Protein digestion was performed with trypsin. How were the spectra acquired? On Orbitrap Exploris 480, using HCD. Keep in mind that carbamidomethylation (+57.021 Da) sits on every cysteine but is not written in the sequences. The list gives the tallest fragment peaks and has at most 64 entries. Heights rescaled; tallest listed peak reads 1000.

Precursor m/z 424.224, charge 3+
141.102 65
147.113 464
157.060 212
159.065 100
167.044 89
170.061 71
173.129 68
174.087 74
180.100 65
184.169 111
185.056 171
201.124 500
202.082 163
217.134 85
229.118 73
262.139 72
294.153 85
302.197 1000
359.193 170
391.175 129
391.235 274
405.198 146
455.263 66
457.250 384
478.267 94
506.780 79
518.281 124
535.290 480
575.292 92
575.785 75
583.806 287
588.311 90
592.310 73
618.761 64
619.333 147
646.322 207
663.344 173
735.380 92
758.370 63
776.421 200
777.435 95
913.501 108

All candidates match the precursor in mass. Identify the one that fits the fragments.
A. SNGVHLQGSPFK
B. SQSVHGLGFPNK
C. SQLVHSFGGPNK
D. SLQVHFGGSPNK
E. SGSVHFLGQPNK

Answer: A
Number of matched b and y ions: 11 for A, 2 for B, 2 for C, 3 for D and 2 for E.

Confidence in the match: high, 99%
Matched peaks:
  147.11 y1
  174.09 a2
  185.06 b2-NH3
  202.08 b2
  391.24 y3
  457.25 y8²⁺
  478.27 y4
  506.78 y9²⁺
  535.29 y5
  583.81 y11-NH3²⁺
  592.31 y11²⁺
  646.32 y6-NH3
  663.34 y6
  776.42 y7
  913.50 y8